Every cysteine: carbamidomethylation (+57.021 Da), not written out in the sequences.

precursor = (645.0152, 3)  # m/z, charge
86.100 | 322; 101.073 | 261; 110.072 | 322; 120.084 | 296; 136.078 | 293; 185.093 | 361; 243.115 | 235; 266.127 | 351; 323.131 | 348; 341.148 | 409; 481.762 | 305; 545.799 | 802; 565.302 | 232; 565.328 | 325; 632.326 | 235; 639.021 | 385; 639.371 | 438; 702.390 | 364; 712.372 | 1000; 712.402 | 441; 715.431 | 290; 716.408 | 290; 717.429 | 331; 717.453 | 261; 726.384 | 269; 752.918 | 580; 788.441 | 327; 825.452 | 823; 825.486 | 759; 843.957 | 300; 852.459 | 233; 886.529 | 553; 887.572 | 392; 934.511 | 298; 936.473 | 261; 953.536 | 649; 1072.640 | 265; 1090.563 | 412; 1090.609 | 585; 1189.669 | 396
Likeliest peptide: QTQATTLVHQIFGGYLR, 99%
PTMs: none | Molecular formula: C87H137N25O25 | Cleavages seen: 10 of 16 | Protein's organism: Homo sapiens | Neutral mass: 1932.024 Da | Order not fixed by the main ion series: Q1-T2, T6-L7, G13-R17
Interpreted peaks: y5 at 565.302, y6 at 712.372, y7 at 825.452, y8 at 953.536, y9 at 1090.563, y9²⁺ at 545.799, y10 at 1189.669, y12²⁺ at 702.390, y13²⁺ at 752.918, y14²⁺ at 788.441, y15²⁺ at 852.459, y8-NH3 at 936.473, y15-NH3²⁺ at 843.957, b3-NH3 at 341.148, b7-H2O at 726.384, b9-H2O²⁺ at 481.762, prec-H2O³⁺ at 639.021, imm H at 110.072, imm F at 120.084, imm Y at 136.078

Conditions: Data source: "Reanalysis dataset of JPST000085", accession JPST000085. The sample derives from Homo sapiens. Conditions of this sample: strain: 585A1 induced pluripotent stem cell line; material: cells. Digestion was done with trypsin. Instrument: TripleTOF 5600.